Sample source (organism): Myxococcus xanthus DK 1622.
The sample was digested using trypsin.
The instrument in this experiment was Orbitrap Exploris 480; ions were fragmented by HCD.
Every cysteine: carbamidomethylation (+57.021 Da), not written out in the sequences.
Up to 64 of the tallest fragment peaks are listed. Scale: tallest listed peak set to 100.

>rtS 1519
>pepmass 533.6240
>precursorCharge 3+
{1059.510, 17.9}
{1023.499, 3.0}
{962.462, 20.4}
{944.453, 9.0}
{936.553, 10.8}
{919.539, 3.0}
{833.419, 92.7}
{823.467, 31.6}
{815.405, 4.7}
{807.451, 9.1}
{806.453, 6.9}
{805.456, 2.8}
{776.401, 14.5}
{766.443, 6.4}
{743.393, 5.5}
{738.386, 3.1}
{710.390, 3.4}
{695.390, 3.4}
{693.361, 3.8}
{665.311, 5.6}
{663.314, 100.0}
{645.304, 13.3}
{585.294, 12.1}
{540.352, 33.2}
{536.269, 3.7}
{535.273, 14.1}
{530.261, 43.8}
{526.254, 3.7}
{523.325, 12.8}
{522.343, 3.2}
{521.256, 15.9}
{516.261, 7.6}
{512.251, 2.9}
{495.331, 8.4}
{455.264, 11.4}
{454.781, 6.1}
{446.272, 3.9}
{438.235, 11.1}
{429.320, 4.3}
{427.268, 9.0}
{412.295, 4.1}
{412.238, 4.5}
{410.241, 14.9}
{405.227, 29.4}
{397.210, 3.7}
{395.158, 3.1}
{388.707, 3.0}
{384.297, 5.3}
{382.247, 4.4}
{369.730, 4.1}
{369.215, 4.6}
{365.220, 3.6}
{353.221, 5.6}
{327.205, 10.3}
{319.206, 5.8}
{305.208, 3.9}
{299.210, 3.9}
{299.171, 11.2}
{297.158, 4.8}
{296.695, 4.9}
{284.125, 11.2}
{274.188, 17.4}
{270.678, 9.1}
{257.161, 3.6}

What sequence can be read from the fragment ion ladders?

Precursor m/z 533.6240 at 3+ works out to 1597.850 Da neutral mass.

y ions read from the C-terminal end; the starting point is water plus a proton (19.018):
y2 274.188: +255.170 = a mass that would fit R + V
y3 405.227: +131.039 = M
y5 663.314: +258.087 = maybe E + E
y6 776.401: +113.087 = L/I
y7 833.419: +57.018 = G
y8 962.462: +129.043 = E
y9 1059.510: +97.048 = P
From the last y ion to the intact peptide (MH+): 539.35 = an unresolved gap

b series, read from the N-terminus, starting from a proton (1.007):
b? 299.210: +298.203 = an unresolved gap
b? 412.295: +113.085 = L/I
b? 540.352: +128.057 = Q
b? 766.443: +226.091 = a mass that would fit E + P
b? 823.467: +57.024 = G
b? 936.553: +113.086 = L/I

That gives [298.203]LQPEGL[258.087]M[255.170]; these steps do not settle the rest. Any L could be I.

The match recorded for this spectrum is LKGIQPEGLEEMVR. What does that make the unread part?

LKG weighs 298.200, for the gap of 298.203.
EE weighs 258.085, for the gap of 258.087.
VR weighs 255.170, for the gap of 255.170.
Calculated mass 1597.850 Da; observed 1597.850 Da.

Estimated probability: 99%
Ions assigned:
y2+	274.188
y3+	405.227
y5+	663.314
y6+	776.401
y6++	388.707
y7+	833.419
y8+	962.462
y9+	1059.510
y9++	530.261
y13++	743.393
b3+	299.210
b4+	412.295
b5+	540.352
b5++	270.678
b6++	319.206
b7+	766.443
b8+	823.467
b8++	412.238
b9+	936.553
y2-NH3+	257.161
y4-H2O+	516.261
y5-H2O+	645.304
y7-H2O+	815.405
y8-H2O+	944.453
y9-H2O++	521.256
b5-H2O+	522.343
b5-NH3+	523.325
b8-H2O+	805.456
b8-NH3+	806.453
a4+	384.297
int. PEG	284.125
int. GIQ	299.171
int. PEGL	397.210
int. KGIQ	427.268
int. PEGLE	526.254